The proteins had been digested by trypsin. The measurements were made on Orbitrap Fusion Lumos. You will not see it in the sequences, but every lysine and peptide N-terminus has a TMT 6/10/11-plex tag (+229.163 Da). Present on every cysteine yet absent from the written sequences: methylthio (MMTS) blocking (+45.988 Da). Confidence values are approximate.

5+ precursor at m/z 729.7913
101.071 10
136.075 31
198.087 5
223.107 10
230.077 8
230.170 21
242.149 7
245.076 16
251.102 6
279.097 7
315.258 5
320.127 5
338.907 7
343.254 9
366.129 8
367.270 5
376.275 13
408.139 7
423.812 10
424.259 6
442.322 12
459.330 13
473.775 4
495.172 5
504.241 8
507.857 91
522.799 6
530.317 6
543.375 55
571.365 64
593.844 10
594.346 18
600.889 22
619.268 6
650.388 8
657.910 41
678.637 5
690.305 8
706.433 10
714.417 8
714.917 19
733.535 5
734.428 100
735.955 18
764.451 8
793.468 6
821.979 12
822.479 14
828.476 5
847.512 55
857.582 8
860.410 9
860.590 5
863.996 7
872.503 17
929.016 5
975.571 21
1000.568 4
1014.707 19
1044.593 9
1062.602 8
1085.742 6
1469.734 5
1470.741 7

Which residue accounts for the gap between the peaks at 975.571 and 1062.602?
The match is serine (S): gap 87.031, residue mass 87.032.

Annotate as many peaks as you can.
376.28 y(1)
733.54 y(2)
367.27 y(2)++
423.81 y(3)++
459.33 y(4)++
1014.71 y(5)
507.86 y(5)++
338.91 y(5)+++
1085.74 y(6)
543.38 y(6)++
600.89 y(7)++
657.91 y(8)++
735.96 y(10)++
793.47 y(11)++
821.98 y(12)++
872.50 y(13)++
343.25 b(1)
442.32 b(2)
571.37 b(3)
734.43 b(4)
847.51 b(5)
975.57 b(6)
1062.60 b(7)
1469.73 b(10)
864.00 y(13)-NH3++
1044.59 b(7)-H2O
315.26 a(1)
706.43 a(4)
223.11 internal-SY-CO
230.08 internal-ND
242.15 internal-LQ
245.08 internal-DE
251.10 internal-SY
279.10 internal-YD
320.13 internal-TAM(ox)
366.13 internal-SYD
408.14 internal-YDE
495.17 internal-SYDE
101.07 imm(Q)
136.08 imm(Y)
230.17 cleaved tag
822.48 y(12)++ 13C
1470.74 b(10) 13C

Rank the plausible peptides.
IVEYLQSYDEITAM(ox)TGDGVNDAPALKK (very strong, 99%)

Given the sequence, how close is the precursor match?
Calculation gives m/z 729.7925, hence an error of -1.7 ppm.

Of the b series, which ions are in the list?
b1, b2, b3, b4, b5, b6, b7 and b10.